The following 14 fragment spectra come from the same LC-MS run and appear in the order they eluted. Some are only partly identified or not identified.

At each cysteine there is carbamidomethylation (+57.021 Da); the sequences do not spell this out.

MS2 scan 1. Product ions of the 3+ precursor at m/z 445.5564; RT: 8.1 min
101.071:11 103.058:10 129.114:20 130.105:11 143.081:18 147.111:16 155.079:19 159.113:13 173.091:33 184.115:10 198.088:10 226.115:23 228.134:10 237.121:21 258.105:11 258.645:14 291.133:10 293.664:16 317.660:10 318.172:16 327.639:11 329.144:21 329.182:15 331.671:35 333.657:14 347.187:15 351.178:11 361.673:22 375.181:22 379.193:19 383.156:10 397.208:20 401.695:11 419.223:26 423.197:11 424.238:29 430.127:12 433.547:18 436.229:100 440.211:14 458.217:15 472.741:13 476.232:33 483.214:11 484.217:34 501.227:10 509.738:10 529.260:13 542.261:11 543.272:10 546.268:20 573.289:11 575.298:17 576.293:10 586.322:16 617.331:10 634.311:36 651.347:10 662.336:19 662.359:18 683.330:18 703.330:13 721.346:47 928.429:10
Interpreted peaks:
- 147.111: y(1)
- 318.172: y(3)
- 419.223: y(4)
- 634.311: y(6)
- 317.660: y(6)++
- 721.346: y(7)
- 546.268: y(10)++
- 173.091: b(2)
- 501.227: b(5)
- 703.330: y(7)-H2O
- 472.741: y(9)-H2O++
- 155.079: b(2)-H2O
- 226.115: b(3)-H2O
- 483.214: b(5)-H2O
- 683.330: b(7)-H2O
- 329.144: internal AEQ
- 329.182: internal QIS
- 101.071: Q immonium
ID: ATAEQISSQTGNK
Chance of being right: 99%

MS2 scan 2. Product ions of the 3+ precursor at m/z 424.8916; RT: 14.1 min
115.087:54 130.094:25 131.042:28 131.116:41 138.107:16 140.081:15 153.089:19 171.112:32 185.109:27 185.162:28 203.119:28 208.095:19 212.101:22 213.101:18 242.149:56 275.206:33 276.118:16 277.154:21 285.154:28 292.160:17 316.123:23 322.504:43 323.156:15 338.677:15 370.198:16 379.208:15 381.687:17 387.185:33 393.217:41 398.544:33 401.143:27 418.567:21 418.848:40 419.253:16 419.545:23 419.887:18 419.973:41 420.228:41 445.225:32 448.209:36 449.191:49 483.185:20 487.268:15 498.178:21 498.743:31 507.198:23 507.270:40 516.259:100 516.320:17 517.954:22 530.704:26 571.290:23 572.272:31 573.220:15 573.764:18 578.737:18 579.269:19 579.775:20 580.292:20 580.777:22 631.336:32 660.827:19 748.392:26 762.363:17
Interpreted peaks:
- 275.206: y(2)
- 138.107: y(2)++
- 445.225: y(8)++
- 516.259: y(10)++
- 580.292: y(11)++
- 242.149: b(2)
- 571.290: y(11)-H2O++
ID: LQAAVDGPMDKK
Chance of being right: 90%

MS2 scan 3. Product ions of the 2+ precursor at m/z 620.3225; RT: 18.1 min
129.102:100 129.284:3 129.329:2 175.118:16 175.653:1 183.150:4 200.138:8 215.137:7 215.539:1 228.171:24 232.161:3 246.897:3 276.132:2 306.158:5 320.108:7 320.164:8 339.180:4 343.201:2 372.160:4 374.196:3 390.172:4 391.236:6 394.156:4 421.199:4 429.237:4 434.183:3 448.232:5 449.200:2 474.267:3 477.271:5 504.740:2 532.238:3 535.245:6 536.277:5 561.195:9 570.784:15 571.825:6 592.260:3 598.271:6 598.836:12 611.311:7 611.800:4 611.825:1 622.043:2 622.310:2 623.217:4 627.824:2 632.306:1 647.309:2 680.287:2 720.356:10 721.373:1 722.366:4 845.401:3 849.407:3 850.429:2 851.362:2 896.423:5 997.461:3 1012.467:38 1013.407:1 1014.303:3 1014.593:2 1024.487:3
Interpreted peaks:
- 175.118: y(1)
- 306.158: y(2)
- 720.356: y(6)
- 849.407: y(7)
- 1012.467: y(8)
- 570.784: y(9)++
- 228.171: b(2)
- 391.236: b(3)
- 611.311: p-H2O++
- 611.800: p-NH3++
- 394.156: internal YET
ID: VKYETELAMR
Chance of being right: 98%

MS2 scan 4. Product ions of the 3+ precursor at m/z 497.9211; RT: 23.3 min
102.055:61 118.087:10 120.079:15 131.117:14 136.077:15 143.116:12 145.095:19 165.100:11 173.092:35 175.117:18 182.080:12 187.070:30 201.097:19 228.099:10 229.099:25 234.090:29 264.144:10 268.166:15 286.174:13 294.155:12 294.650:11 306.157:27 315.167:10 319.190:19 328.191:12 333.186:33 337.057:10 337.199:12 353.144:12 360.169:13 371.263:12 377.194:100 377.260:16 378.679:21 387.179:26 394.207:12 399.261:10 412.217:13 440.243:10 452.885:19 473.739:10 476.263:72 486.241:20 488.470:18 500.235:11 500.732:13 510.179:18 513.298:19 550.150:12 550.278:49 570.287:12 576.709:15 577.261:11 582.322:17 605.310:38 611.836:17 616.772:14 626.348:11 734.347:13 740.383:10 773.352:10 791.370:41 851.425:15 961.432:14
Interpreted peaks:
- 175.117: y(1)
- 306.157: y(2)
- 377.194: y(3)
- 476.263: y(4)
- 605.310: y(5)
- 734.347: y(6)
- 791.370: y(7)
- 173.092: b(2)
- 286.174: b(3)
- 399.261: b(4)
- 513.298: b(5)
- 360.169: y(3)-NH3
- 294.155: y(5)-H2O++
- 773.352: y(7)-H2O
- 387.179: y(7)-H2O++
- 961.432: y(9)-H2O
- 268.166: b(3)-H2O
- 582.322: b(6)-H2O
- 740.383: b(8)-H2O
- 145.095: a(2)
- 371.263: a(4)
- 187.070: internal GE
- 315.167: internal INS
- 102.055: E immonium
ID: TALINSTGEEVAMR
Chance of being right: 99%

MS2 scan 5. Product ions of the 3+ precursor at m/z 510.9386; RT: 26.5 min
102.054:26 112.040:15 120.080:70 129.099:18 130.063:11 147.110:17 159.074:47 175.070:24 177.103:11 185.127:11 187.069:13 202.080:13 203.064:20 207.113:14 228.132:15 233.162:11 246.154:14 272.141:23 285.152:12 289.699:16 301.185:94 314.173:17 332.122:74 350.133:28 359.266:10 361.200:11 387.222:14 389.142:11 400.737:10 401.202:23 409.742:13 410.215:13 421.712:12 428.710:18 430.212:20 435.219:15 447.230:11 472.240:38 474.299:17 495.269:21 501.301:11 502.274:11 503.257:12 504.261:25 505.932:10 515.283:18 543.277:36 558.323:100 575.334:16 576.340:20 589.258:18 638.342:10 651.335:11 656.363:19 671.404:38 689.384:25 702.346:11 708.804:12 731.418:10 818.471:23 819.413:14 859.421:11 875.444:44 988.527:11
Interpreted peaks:
- 147.110: y(1)
- 359.266: y(3)
- 575.334: y(5)
- 689.384: y(6)
- 875.444: y(8)
- 988.527: y(9)
- 159.074: b(2)
- 472.240: b(5)
- 543.277: b(6)
- 656.363: b(7)
- 558.323: y(5)-NH3
- 401.202: y(7)-NH3++
- 638.342: b(7)-H2O
- 515.283: a(6)
- 102.054: E immonium
ID: ASAELALGENSEVLK
Chance of being right: 99%
Apparently also in the isolation window: DSFLGSIPGK (2+), giving y(3) 301.185, b(3) 350.133, y(5) 501.301, y(7) 671.404, y(8) 818.471

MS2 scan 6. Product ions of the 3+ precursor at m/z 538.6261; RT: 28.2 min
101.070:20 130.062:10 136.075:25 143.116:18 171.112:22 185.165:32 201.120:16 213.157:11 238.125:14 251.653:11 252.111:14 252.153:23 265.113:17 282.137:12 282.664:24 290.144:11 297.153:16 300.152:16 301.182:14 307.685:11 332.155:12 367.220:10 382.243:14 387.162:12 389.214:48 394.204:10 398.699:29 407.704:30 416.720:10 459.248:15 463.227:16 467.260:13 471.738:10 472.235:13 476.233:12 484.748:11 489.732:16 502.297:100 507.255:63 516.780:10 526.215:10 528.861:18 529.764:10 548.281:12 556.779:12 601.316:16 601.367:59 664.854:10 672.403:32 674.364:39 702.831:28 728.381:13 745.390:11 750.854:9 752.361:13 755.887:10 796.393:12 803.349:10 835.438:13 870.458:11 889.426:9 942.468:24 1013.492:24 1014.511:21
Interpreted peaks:
- 290.144: y(2)
- 389.214: y(3)
- 502.297: y(4)
- 251.653: y(4)++
- 601.367: y(5)
- 301.182: y(5)++
- 672.403: y(6)
- 297.153: b(4)
- 467.260: b(6)
- 942.468: b(10)
- 1013.492: b(11)
- 870.458: y(8)-NH3
- 516.780: y(9)-H2O++
- 796.393: b(9)-H2O
- 101.070: Q immonium
- 136.075: Y immonium
ID: APGAIGPYSQAVLVDR
Chance of being right: 90%

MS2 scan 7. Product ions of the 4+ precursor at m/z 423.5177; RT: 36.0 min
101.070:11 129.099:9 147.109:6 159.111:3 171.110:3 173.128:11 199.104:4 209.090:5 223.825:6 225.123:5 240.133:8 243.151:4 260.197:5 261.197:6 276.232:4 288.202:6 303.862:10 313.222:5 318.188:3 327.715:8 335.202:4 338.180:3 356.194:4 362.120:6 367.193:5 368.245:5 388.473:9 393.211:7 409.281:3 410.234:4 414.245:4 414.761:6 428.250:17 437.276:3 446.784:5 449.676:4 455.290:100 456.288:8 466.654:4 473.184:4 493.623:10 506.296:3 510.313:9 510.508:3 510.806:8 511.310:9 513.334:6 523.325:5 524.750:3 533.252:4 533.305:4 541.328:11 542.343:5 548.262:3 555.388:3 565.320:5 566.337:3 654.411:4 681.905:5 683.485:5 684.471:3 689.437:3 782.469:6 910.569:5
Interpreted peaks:
- 260.197: y(2)
- 555.388: y(5)
- 683.485: y(6)
- 455.290: y(8)++
- 303.862: y(8)+++
- 689.437: y(13)++
- 428.250: b(5)
- 541.328: b(6)
- 654.411: b(7)
- 782.469: b(8)
- 446.784: y(8)-NH3++
- 510.313: y(9)-H2O++
- 510.806: y(9)-NH3++
- 410.234: b(5)-H2O
- 523.325: b(6)-H2O
- 173.128: a(2)
- 409.281: internal PVVL
- 101.070: Q immonium
- 511.310: y(9)-NH3++ iso1
ID: LSLGGLLQPEKPVVLK
Chance of being right: 99%

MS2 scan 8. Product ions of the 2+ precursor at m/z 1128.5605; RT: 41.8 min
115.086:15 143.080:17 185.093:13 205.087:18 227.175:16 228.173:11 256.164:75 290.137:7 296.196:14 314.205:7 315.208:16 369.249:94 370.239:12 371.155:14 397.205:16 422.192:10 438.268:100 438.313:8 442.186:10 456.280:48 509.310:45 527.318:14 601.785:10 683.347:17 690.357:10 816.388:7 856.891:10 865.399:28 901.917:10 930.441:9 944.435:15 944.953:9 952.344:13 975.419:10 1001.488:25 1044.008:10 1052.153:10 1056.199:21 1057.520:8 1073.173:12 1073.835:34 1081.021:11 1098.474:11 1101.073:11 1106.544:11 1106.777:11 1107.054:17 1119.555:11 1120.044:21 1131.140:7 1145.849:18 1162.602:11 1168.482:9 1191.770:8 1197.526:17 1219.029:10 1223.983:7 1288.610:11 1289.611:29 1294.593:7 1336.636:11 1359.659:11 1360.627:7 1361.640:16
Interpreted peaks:
- 438.268: y(3)
- 1057.520: y(18)++
- 143.080: b(2)
- 256.164: b(3)
- 690.357: b(7)
- 115.086: a(2)
- 228.173: a(3)
- 1119.555: p-H2O++
- 1120.044: p-NH3++
ID: AALYVGDLDPDVTEDMLYKK
Chance of being right: 60%
Other contenders: none of these, 40%

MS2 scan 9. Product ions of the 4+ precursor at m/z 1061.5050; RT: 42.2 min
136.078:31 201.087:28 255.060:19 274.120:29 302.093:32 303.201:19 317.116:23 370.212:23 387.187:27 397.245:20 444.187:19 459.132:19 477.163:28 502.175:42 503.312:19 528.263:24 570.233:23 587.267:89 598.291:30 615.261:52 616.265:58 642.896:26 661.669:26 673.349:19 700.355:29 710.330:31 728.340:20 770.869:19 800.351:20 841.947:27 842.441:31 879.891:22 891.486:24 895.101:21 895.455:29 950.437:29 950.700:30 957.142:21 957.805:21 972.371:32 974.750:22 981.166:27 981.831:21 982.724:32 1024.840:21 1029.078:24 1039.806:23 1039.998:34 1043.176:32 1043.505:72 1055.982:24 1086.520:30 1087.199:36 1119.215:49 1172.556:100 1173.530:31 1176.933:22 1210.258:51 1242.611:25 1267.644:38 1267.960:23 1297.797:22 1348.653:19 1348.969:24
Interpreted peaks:
- 303.201: y(3)
- 841.947: y(15)++
- 891.486: y(16)++
- 895.101: y(23)+++
- 1043.176: y(29)+++
- 1119.215: y(31)+++
- 1172.556: y(32)+++
- 1210.258: y(33)+++
- 982.724: y(36)++++
- 201.087: b(2)
- 502.175: b(5)
- 615.261: b(6)
- 728.340: b(7)
- 1173.530: b(11)
- 710.330: b(7)-H2O
- 587.267: a(6)
- 700.355: a(7)
- 397.245: internal PSVI
- 136.078: Y immonium
- 842.441: y(15)++ iso1
- 1043.505: y(29)+++ iso1
ID: AEDEGIICVEGMAGGAVHIDYNCVPSVIYTHPEVAWVGK
Chance of being right: 90%

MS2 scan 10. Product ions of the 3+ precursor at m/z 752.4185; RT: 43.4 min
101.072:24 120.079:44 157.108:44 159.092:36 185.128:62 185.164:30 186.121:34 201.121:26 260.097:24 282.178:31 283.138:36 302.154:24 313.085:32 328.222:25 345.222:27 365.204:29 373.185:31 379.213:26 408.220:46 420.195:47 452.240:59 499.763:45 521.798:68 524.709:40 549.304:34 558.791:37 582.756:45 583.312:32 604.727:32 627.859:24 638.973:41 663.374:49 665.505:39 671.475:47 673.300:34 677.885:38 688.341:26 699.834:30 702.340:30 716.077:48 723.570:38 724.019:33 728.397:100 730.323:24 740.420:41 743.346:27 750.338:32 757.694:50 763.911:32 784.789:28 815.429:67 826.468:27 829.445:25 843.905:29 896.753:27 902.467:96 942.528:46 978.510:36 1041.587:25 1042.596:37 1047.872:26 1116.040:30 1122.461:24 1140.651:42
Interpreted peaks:
- 345.222: y(3)
- 728.397: y(7)
- 815.429: y(8)
- 408.220: y(8)++
- 902.467: y(9)
- 829.445: b(8)
- 942.528: b(9)
- 1041.587: b(10)
- 1140.651: b(11)
- 157.108: y(1)-H2O
- 185.164: a(2)
- 282.178: internal PLA
ID: VLGPLADYLVVNVSSPNTAGLR
Chance of being right: 90%

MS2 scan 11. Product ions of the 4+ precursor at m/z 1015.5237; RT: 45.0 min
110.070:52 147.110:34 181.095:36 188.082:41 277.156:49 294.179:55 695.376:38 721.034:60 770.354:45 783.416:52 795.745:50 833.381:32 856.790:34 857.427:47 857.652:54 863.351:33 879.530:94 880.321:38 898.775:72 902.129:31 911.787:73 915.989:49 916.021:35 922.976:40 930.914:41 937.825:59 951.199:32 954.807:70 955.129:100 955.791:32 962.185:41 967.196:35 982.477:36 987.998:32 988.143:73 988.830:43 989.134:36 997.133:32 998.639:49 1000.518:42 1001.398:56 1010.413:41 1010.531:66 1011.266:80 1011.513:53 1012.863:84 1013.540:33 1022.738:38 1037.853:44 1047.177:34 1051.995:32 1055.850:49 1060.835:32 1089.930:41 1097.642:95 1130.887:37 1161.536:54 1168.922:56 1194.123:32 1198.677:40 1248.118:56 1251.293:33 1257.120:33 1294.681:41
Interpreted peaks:
- 147.110: y(1)
- 294.179: y(2)
- 879.530: y(7)
- 1097.642: y(9)
- 1198.677: y(10)
- 783.416: y(13)++
- 1194.123: y(22)++
- 770.354: b(7)
- 1161.536: b(10)
- 988.143: b(28)+++
- 1060.835: b(30)+++
- 1130.887: b(32)+++
- 277.156: y(2)-NH3
- 1011.266: p-NH3++++
- 110.070: H immonium
- 1011.513: p-NH3++++ iso1
ID: VMDRPGNYVEPTIVTGLGHDASIAHTETFAPILYVFK
Chance of being right: 90%

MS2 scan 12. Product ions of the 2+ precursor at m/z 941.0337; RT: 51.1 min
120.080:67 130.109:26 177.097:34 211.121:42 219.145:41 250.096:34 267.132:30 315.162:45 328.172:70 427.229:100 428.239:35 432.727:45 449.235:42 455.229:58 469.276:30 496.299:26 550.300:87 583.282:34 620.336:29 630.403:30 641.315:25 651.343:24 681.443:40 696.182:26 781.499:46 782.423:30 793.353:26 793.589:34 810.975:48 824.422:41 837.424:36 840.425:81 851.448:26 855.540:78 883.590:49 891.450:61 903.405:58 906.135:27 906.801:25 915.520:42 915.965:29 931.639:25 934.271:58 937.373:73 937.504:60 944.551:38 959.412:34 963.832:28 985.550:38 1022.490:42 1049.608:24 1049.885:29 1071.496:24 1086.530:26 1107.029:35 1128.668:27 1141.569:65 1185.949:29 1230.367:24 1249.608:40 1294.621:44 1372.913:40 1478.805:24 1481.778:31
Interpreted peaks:
- 944.551: y(8)
- 1128.668: y(10)
- 455.229: b(4)
- 583.282: b(5)
- 824.422: b(8)
- 937.504: b(9)
- 1478.805: b(14)-H2O
- 427.229: a(4)
- 120.080: F immonium
ID: (-17.03)-QPFVQGLALYTPVVLPR
Chance of being right: 90%

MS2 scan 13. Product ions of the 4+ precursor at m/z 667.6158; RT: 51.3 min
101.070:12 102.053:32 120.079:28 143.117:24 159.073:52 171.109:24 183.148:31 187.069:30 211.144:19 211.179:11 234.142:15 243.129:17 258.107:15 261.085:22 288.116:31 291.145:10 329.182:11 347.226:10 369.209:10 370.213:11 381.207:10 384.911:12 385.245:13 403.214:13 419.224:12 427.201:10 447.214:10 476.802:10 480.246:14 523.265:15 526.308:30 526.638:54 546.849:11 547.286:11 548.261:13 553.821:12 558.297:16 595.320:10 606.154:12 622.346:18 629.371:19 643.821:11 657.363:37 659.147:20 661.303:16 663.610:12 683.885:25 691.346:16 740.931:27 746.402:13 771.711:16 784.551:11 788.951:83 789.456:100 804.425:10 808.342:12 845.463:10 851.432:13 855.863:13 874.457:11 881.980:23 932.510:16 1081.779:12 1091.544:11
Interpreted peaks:
- 234.142: y(2)
- 347.226: y(3)
- 683.885: y(13)++
- 788.951: y(15)++
- 526.308: y(15)+++
- 881.980: y(17)++
- 932.510: y(18)++
- 171.109: b(2)
- 657.363: b(6)
- 804.425: b(7)
- 1091.544: b(10)
- 143.117: a(2)
- 288.116: internal TGE
- 369.209: internal PISA
- 419.224: internal LFTG
- 101.070: Q immonium
- 102.053: E immonium
- 120.079: F immonium
- 526.638: y(15)+++ iso1
- 789.456: y(15)++ iso1
ID: VALEMLFTGEPISAQEALLHGLLSK
Chance of being right: 90%

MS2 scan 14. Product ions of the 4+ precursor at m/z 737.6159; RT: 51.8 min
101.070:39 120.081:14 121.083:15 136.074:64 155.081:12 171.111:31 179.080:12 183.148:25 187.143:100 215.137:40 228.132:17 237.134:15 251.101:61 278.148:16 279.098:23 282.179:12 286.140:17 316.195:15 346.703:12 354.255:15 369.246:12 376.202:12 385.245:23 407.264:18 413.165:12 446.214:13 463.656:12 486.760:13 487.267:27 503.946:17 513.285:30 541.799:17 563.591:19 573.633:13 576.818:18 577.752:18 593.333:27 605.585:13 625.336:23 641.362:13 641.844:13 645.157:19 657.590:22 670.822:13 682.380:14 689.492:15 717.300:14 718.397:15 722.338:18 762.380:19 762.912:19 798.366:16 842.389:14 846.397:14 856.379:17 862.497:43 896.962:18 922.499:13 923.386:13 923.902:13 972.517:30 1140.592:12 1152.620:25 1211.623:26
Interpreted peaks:
- 278.148: y(2)
- 762.380: y(7)
- 972.517: y(9)
- 486.760: y(9)++
- 279.098: b(2)
- 251.101: a(2)
- 120.081: F immonium
- 136.074: Y immonium
ID: DYLMSTHFWGPVANWGLPIAAINDMK
Chance of being right: 60%
Other contenders: none of these, 40%
Apparently also in the isolation window: TIVAINKDPEAPIFQVADYGIVADLFK (4+), giving b(2) 215.137, b(4) 385.245, y(3) 407.264, y(8) 862.497, y(10) 1140.592, b(11) 1152.620, y(11) 1211.623

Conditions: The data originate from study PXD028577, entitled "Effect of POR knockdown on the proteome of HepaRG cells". The origin of the sample is Homo sapiens. Proteomic effects of CRISPR/Cas9-mediated POR knockdown in the human hepatic cell line HepaRG were studied. Two independent POR knockdown lines were compared with a vector control line using label-free LC-MS/MS, with three biological replicates each. The protease here was trypsin. Spectrometer: 6550 iFunnel Q-TOF LC/MS.